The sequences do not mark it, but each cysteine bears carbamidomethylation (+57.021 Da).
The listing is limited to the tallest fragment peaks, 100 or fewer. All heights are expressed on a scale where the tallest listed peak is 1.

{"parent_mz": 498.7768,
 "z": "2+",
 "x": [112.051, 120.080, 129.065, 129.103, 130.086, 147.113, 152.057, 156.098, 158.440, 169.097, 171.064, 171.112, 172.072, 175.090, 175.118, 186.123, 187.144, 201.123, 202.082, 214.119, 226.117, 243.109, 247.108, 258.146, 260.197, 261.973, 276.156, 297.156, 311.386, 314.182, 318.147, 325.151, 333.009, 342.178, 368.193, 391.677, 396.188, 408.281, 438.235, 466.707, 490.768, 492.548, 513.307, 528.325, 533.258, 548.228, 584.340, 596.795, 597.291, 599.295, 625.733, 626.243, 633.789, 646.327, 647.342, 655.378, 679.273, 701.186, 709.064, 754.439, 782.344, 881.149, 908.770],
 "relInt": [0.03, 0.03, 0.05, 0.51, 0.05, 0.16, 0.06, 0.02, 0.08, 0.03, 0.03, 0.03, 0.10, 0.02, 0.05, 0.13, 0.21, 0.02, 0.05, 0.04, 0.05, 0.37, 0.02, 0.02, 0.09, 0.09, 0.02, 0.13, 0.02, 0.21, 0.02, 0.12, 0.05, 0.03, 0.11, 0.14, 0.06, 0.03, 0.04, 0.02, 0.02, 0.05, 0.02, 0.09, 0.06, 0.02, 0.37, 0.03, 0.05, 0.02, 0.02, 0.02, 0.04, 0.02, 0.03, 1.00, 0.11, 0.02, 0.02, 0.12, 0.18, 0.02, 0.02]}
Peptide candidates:
1) AGNVAAD(-h2o)GVIK [very likely, 85%]
Modifications: dehydration on D7 | Formula: C43H73N13O14 | Theoretical neutral mass: 995.5400 Da | Matched intensity: 61% | Protein's organism: Escherichia coli | Order not shown by the fragments: A1-G2, D7-V9
Peaks accounted for:
129.07 b2
129.10 y1-H2O
130.09 y1-NH3
147.11 y1
171.11 internal VA
172.07 internal GN
186.12 internal NV-CO
214.12 internal NV
243.11 b3
260.20 y2
314.18 a4
325.15 b4-NH3
342.18 b4
396.19 b5-NH3
513.31 y5
584.34 y6
655.38 y7
754.44 y8

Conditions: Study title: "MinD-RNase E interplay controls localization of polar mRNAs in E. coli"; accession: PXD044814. The sample was prepared from Escherichia coli. Conditions of this sample: strain: chi1488 (minicell-producing); material: minicells (cell poles); extract: anti-GFP pull-down of MS2-GFP-bound RNA, on-bead tryptic digest. Cleaved with trypsin. Tandem mass spectra were obtained on Q Exactive Plus. Fragments with a clear isotope pattern were recalculated as singly charged ions.